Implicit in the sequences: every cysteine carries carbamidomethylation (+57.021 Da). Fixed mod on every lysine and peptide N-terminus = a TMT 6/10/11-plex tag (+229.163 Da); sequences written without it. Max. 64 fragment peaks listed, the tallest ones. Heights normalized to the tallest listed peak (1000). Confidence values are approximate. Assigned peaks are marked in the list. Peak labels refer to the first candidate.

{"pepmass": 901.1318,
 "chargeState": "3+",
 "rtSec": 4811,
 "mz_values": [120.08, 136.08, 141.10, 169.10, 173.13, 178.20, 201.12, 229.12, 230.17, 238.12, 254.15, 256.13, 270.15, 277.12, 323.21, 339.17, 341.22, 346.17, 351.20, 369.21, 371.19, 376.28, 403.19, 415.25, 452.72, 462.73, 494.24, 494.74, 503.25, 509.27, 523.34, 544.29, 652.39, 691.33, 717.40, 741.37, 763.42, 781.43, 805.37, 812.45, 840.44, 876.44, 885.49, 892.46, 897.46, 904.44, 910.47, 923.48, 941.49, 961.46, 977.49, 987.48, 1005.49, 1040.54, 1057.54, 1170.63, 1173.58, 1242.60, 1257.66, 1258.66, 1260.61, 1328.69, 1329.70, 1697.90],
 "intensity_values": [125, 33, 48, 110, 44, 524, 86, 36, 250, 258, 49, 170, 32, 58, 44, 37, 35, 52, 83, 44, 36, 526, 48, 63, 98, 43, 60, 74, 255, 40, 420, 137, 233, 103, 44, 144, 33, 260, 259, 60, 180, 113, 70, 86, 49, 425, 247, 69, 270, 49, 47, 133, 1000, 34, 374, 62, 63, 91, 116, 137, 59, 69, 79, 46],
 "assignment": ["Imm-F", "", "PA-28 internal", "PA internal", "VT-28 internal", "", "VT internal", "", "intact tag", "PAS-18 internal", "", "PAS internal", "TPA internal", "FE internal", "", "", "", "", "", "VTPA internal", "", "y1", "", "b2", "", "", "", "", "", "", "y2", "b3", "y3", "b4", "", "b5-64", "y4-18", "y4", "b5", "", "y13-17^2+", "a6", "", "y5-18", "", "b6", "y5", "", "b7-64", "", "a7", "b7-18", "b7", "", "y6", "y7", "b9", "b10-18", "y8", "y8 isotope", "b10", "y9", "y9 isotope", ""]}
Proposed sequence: ANEM(+15.99)NVTPASLASLFEEEFK
Assignment confidence: 0.99
Not ruled out: n/a
Mods: oxidation on M4 | Elemental formula: C114[13C]8H191N25[15N]2O39S | Calculated mass: 2700.3722 Da | Backbone bonds with an ion: 17 of 19 | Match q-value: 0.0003 | Order not fixed by the main ion series: A1-N2, P8-A9

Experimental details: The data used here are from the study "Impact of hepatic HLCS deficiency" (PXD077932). Material from Mus musculus was analysed. Sample details: run type: fraction series; material: liver; genotype: Hlcs floxed; time: 24 h fasted; tmt mix: eGFP-injected control and iCre-injected Hlcs liver knockout; fraction: 3. The digesting enzyme was trypsin. MS2 spectra: HCD, acquired on Orbitrap Fusion Lumos.